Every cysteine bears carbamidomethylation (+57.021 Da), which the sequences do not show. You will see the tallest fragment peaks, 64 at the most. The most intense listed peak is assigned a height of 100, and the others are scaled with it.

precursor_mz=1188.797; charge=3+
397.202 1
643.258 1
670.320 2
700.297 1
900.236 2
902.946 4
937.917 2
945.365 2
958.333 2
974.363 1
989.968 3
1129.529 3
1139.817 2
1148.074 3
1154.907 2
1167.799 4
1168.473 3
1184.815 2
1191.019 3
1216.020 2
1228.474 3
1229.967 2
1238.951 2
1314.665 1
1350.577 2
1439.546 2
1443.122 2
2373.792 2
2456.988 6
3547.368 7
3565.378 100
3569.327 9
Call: CLCDLYM[Oxidation]HPYCCCDLHPYPYCLCYSK
Confidence: toss-up
Precursor neutral mass: 3563.369 Da
Identified fragments:
397.202 1 y3
643.258 1 unassigned
670.320 2 y5
700.297 1 unassigned
900.236 2 unassigned
902.946 4 unassigned
937.917 2 unassigned
945.365 2 unassigned
958.333 2 unassigned
974.363 1 unassigned
989.968 3 unassigned
1129.529 3 unassigned
1139.817 2 unassigned
1148.074 3 unassigned
1154.907 2 unassigned
1167.799 4 unassigned
1168.473 3 unassigned
1184.815 2 unassigned
1191.019 3 unassigned
1216.020 2 unassigned
1228.474 3 y18^2
1229.967 2 unassigned
1238.951 2 unassigned
1314.665 1 unassigned
1350.577 2 y10
1439.546 2 unassigned
1443.122 2 unassigned
2373.792 2 unassigned
2456.988 6 unassigned
3547.368 7 unassigned
3565.378 100 unassigned
3569.327 9 unassigned

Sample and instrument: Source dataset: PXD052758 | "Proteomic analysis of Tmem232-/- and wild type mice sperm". The material is from Mus musculus. The sample: material: sperm from caudal epididymis; time: 8 weeks old; multiplexed genotypes: Tmem232 knockout and wild type. The protease here was trypsin. Acquisition instrument: timsTOF Pro. Charge deconvolution was applied to those fragments whose charge was readable.